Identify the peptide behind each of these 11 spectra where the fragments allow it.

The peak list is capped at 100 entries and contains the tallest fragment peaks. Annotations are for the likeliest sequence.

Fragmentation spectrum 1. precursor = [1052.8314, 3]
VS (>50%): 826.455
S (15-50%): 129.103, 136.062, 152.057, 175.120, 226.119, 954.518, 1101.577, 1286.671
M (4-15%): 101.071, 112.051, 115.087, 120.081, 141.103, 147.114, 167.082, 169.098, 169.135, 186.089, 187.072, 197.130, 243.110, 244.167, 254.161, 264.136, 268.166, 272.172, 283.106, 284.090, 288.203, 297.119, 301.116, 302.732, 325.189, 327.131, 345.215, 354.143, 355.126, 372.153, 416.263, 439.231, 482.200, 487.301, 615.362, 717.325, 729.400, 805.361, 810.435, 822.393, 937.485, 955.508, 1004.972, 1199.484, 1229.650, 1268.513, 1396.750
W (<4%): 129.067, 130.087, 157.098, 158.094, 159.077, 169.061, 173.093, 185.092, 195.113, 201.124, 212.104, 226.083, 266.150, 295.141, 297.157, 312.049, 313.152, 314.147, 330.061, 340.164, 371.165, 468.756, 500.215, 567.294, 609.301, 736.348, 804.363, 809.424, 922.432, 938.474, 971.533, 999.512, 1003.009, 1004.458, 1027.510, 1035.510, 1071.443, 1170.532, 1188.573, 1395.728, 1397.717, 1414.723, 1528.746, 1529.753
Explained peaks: none
Proposed peptide: none found

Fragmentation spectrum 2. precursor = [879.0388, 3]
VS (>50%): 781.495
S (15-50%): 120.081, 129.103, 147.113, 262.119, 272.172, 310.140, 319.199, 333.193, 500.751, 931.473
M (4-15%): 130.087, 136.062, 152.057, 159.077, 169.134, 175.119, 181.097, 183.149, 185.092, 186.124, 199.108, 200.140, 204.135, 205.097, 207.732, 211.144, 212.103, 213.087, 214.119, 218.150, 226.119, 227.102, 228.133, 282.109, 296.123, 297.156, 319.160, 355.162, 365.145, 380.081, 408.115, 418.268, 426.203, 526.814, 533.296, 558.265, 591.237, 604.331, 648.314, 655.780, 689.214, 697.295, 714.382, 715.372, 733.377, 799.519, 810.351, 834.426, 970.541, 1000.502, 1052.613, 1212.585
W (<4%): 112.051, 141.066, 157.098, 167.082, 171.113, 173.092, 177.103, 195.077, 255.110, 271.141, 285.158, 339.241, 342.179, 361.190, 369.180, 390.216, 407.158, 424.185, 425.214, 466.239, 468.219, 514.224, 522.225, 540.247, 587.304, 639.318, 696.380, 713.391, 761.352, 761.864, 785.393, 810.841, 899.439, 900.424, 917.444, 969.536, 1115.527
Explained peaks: none
Proposed peptide: not identified

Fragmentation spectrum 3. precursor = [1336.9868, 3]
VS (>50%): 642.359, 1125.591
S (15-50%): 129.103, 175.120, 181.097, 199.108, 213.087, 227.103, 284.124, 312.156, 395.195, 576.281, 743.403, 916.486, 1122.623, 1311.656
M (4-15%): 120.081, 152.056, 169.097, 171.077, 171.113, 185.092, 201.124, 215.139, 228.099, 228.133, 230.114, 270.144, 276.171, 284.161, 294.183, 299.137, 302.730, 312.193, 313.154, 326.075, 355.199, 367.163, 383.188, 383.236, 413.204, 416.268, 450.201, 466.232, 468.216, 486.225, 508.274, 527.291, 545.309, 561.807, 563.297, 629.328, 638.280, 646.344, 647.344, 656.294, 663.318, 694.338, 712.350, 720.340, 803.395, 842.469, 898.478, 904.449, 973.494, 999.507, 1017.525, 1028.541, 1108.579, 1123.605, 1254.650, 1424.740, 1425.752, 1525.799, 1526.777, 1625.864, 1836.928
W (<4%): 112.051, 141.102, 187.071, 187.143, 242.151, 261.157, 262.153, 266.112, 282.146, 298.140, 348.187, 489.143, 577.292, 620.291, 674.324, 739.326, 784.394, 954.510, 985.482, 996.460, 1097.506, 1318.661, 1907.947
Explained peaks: none
Proposed peptide: no reliable match

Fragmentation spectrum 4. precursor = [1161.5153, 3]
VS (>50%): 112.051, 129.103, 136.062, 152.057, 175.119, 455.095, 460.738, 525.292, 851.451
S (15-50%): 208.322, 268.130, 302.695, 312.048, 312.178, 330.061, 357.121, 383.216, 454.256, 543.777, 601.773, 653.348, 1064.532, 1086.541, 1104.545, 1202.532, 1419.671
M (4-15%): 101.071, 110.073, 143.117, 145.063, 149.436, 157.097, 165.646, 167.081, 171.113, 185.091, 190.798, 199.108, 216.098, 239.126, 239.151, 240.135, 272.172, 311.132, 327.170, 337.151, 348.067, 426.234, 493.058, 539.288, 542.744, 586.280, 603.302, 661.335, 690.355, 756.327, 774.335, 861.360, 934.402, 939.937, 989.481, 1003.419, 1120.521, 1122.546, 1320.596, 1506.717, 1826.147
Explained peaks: none
Proposed peptide: unknown

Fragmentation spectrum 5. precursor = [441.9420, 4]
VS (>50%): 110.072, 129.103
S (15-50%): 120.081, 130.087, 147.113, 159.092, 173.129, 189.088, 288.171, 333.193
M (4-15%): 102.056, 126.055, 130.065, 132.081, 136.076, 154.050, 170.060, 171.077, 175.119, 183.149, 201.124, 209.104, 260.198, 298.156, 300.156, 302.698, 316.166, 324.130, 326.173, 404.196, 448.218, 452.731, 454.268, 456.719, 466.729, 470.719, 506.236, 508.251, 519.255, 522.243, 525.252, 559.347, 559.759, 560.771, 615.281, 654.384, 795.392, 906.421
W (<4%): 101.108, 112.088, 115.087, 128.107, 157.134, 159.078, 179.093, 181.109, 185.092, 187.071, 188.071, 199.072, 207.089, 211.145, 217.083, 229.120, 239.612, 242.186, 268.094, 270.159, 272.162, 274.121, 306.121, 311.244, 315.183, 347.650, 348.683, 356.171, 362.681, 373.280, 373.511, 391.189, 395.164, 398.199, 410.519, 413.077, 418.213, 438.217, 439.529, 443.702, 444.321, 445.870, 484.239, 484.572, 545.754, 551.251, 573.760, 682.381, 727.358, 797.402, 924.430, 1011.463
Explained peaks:
imm(K): 101.11
imm(E): 102.06
imm(H): 110.07
imm(R-17): 112.09
imm(F): 120.08
y1-18: 129.10
y1-17: 130.09
y1: 147.11
int AD-28: 159.08
imm(W): 159.09
int AH-28: 181.11
int AD: 187.07
a2: 189.09
b2-18: 199.07
int AH: 209.10
b2: 217.08
y2-18: 315.18
y2-17: 316.17
int HAD: 324.13
y2: 333.19
b6-98(2+): 347.65
int FAH: 356.17
int AHAD: 395.16
y3: 448.22
b8-98(2+): 470.72
b9-98(2+): 506.24
y4: 519.26
y6: 727.36
b9-98: 1011.46
Proposed peptide: SES(+79.97)HDRVFAHADWK
Estimated confidence: 70%
Competing matches: S(+79.97)ESHDRVFAHADWK (30%)
Too few site-determining ions to place the modification firmly.

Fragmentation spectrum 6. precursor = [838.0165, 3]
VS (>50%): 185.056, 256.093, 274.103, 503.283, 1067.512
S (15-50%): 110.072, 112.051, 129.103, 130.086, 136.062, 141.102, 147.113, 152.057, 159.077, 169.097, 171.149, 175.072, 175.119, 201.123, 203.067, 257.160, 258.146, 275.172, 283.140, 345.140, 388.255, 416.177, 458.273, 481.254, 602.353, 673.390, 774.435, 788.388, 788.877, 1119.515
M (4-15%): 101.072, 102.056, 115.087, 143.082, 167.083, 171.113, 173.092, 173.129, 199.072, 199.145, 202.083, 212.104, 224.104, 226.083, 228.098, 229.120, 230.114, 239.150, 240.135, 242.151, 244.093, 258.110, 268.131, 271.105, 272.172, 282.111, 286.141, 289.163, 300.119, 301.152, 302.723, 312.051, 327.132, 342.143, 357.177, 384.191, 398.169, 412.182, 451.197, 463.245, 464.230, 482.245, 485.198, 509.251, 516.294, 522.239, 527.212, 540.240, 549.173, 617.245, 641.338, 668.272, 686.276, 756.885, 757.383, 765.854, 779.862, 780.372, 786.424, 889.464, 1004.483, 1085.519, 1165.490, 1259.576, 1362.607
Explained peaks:
imm(Q): 101.07
imm(E): 102.06
int AA-28: 115.09
y1-18: 129.10
y1-17: 130.09
int PA-28: 141.10
int AA: 143.08
y1: 147.11
int SA: 159.08
int PA: 169.10
int AV: 171.11
int TA: 173.09
a2: 175.07
b2-18: 185.06
int DI-28: 201.12
int SN: 202.08
b2: 203.07
int SAA-18: 212.10
int NE-18: 226.08
int DI: 229.12
int SAA: 230.11
int IQ: 242.15
int NE: 244.09
b3-18: 256.09
y2-18: 257.16
y2-17: 258.15
b3: 274.10
y2: 275.17
int PAN: 283.14
int AVD: 286.14
int SAAA: 301.15
b4-18: 327.13
b4: 345.14
int DIQ: 357.18
int TPAN: 384.19
y3: 388.26
b5-18: 398.17
int PANE: 412.18
b5: 416.18
b6-18: 485.20
y4: 503.28
int PANED: 527.21
y5: 602.35
b7: 617.25
y6: 673.39
b8-98: 686.28
y14(2+): 765.85
y7: 774.44
y8: 889.46
y9: 1004.48
y10: 1119.52
y12: 1362.61
Proposed peptide: DSAAASNS(+79.97)PTPANEDDDTAVDIQK
Estimated confidence: 70%
Competing matches: DSAAASNSPT(+79.97)PANEDDDTAVDIQK (25%)
Too few site-determining ions to place the modification firmly.

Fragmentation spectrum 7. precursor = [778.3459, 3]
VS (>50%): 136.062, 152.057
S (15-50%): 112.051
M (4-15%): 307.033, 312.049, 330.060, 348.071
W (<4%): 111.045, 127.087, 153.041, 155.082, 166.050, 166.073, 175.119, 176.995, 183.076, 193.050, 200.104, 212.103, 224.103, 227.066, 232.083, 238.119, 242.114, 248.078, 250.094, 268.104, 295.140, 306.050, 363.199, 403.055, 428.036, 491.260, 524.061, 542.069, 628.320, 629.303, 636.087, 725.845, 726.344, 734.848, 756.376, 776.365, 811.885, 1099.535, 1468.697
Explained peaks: none
Proposed peptide: unidentified

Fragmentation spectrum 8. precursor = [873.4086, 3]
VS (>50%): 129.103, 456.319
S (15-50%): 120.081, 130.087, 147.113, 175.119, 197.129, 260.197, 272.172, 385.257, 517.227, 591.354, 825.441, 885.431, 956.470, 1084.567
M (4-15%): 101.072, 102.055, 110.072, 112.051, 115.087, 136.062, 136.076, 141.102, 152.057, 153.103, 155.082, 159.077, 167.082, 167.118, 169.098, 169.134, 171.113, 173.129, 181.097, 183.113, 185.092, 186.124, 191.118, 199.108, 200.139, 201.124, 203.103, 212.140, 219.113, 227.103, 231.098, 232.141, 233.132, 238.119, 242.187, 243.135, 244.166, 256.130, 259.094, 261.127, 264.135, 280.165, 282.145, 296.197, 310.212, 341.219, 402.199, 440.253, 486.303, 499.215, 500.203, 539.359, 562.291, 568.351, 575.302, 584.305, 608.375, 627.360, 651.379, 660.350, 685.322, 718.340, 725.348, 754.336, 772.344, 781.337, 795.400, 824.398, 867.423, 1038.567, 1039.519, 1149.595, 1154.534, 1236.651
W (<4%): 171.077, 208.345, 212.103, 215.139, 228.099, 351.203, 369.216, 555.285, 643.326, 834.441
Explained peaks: none
Proposed peptide: unknown

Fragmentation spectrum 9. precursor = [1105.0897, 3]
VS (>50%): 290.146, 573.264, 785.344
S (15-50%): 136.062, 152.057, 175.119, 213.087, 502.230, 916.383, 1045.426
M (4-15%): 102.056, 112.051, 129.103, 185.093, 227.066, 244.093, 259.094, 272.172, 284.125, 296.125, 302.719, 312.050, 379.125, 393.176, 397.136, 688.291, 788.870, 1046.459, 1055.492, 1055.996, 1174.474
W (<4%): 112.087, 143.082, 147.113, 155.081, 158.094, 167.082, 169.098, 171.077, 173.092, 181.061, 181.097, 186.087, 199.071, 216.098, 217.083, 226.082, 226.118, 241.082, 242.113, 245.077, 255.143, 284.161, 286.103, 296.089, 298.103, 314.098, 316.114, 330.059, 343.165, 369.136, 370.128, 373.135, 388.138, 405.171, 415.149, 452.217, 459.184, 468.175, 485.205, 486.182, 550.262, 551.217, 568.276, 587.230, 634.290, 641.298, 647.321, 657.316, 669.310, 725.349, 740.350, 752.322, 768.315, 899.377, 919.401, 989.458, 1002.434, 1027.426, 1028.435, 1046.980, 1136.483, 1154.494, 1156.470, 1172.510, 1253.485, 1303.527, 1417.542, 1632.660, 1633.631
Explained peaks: none
Proposed peptide: unassigned

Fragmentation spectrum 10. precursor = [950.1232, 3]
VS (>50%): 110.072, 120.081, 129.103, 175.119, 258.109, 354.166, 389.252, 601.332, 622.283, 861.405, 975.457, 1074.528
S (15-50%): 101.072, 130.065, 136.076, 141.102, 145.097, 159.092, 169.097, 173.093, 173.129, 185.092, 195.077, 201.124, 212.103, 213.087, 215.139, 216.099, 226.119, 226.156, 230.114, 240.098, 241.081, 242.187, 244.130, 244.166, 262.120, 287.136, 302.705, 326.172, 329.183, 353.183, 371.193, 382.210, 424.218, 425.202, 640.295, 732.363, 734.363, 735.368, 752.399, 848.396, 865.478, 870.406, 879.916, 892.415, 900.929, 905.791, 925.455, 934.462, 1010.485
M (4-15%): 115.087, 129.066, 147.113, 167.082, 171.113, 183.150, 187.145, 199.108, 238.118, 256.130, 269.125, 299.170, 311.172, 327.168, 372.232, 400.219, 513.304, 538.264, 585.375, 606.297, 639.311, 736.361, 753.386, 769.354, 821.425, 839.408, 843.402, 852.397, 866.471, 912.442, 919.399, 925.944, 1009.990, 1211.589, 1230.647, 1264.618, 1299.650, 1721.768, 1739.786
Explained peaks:
a1: 101.07
imm(H): 110.07
int PS-18: 167.08
y1: 175.12
int PS: 185.09
int TL-28: 187.15
int PD: 213.09
int TL: 215.14
int NT: 216.10
int KP: 226.16
a2: 230.11
b2-18: 240.10
b2-17: 241.08
int LK: 242.19
y4-17(2+): 244.13
b2: 258.11
int ANT-18: 269.13
int ANT: 287.14
int LAN: 299.17
int NTL-18: 311.17
int PDL: 326.17
int NTL: 329.18
b3-18: 353.18
b3-17: 354.17
b3: 371.19
y3: 389.25
int LANT: 400.22
b4-18: 424.22
b4-17: 425.20
b5-18: 538.26
y5: 601.33
y10(2+): 606.30
b6-18: 639.31
b6-17: 640.30
b7-18: 752.40
b7-17: 753.39
y7-18: 843.40
b8-18: 865.48
b8-17: 866.47
y16-98(2+): 870.41
y16(2+): 919.40
y17-98(2+): 934.46
y8: 975.46
y9: 1074.53
y10: 1211.59
Proposed peptide: QELANTLLKPSTSS(+79.97)SHVNEMPDLTR
Estimated confidence: 25%
Competing matches: QELANTLLKPSTS(+79.97)SSHVNEMPDLTR (20%); QELANTLLKPS(+79.97)TSSSHVNEMPDLTR (20%); QELANTLLKPSTSSS(+79.97)HVNEMPDLTR (20%)
Too few site-determining ions to place the modification firmly.

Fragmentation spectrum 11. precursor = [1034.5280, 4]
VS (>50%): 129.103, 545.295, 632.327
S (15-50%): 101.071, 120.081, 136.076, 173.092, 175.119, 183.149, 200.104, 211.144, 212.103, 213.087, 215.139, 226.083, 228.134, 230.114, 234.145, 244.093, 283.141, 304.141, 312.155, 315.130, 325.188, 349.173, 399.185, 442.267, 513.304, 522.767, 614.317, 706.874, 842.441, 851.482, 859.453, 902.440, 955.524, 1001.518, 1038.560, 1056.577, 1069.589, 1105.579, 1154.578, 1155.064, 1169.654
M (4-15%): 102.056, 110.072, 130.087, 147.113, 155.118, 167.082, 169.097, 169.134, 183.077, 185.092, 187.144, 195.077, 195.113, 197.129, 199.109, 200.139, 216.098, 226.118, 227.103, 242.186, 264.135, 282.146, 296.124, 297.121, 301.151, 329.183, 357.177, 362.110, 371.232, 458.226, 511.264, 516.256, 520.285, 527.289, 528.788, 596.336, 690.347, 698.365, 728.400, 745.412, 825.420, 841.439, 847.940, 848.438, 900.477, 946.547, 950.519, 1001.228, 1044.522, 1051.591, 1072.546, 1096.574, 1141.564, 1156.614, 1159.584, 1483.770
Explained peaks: none
Proposed peptide: unknown

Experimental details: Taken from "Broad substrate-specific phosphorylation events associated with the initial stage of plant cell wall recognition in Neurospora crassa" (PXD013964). The analysed material came from Neurospora crassa. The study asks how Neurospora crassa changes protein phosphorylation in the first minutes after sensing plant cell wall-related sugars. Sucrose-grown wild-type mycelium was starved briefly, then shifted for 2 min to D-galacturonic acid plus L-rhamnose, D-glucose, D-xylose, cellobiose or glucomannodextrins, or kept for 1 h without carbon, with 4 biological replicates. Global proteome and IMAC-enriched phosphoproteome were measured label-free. Measurements were performed with Q Exactive as the instrument.